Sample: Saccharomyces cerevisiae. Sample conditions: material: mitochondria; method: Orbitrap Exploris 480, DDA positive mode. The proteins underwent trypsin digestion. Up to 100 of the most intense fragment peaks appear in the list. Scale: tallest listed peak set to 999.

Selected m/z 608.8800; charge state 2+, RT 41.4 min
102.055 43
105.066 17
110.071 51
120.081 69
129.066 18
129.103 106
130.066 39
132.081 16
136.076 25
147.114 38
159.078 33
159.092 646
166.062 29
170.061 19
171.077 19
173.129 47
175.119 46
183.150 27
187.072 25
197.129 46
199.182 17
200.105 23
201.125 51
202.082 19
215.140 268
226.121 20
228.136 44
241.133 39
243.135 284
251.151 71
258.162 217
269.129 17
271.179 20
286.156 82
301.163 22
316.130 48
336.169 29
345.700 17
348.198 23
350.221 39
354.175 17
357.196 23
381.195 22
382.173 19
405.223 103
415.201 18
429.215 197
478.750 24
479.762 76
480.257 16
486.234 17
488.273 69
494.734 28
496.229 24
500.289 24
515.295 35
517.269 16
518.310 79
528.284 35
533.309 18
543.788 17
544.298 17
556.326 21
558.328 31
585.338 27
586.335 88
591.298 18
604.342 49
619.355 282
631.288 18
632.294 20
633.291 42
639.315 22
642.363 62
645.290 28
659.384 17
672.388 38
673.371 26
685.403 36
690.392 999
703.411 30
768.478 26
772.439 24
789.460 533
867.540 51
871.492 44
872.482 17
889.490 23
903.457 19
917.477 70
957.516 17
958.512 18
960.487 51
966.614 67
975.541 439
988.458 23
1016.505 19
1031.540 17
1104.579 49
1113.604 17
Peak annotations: y1 +R (175.119) | y6 (556.326) | y8 +VI (768.478) | y9 +V (867.540) | y10 +V (966.614) | b2 +IH (251.151) | b3 +V (350.221) | immonium H (110.071)
Possible sequences:
1) IHVVVIGPGLGR - high
Formula: C56H97N17O13 | Theoretical neutral mass: 1215.7452 Da | Precursor mass error: +0.2 ppm | Share of listed intensity explained: 5% | Backbone bonds with an ion: 5 of 11 | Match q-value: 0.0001 | Taxon: Saccharomyces cerevisiae | Neutral mass: 1215.745 Da